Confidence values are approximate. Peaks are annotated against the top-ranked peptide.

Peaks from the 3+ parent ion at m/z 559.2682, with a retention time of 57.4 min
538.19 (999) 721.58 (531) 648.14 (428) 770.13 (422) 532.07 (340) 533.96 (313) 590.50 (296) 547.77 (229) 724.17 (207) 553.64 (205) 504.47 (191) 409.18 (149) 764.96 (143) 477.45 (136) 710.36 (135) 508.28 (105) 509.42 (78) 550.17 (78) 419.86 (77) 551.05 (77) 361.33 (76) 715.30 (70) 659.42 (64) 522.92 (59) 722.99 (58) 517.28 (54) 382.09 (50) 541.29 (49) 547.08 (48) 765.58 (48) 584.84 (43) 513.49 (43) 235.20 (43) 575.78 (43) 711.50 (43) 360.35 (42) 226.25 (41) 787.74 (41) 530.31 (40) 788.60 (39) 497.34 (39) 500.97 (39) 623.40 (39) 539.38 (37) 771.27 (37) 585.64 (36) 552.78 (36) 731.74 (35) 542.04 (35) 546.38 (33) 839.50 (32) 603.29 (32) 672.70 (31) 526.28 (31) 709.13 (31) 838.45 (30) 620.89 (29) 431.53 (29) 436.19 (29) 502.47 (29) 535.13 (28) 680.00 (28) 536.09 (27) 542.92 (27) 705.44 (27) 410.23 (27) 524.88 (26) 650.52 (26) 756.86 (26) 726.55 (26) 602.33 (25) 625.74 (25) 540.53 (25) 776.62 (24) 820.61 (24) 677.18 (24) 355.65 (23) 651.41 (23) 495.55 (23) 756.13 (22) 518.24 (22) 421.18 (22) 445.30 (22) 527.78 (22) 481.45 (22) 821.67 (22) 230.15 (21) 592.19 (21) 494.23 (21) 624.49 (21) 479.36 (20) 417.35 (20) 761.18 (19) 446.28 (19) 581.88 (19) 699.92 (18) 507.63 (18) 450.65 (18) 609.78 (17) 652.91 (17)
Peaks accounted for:
b3 382.09
y3 409.18
y3+i 410.23
y8^2 477.45
y13-18^3 504.47
y4 508.28
y9^2 533.96
prec-18^3 553.64
y10^2 590.50
y5 623.40
y5+i 624.49
y11^2 648.14
y6 710.36
y6+i 711.50
y12^2 721.58
y13^2 764.96
Leading candidate: M[Oxidation]SFDIIDKSDVFSR
How sure: 0.99
PTMs: oxidation on M1
Chemical formula: C73H114N18O25S
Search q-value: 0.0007
Source protein: SURP and G-patch domain-containing protein 2 (SUGP2, Q8IX01)
Order not fixed by the main ion series: D7-K8, F12-R14

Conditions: Sampled organism(s): Homo sapiens. Protein digestion was performed with trypsin. Fragmentation: CID; instrument: LTQ Orbitrap Velos. Low-resolution MS/MS; allow 0.5 m/z on fragment masses.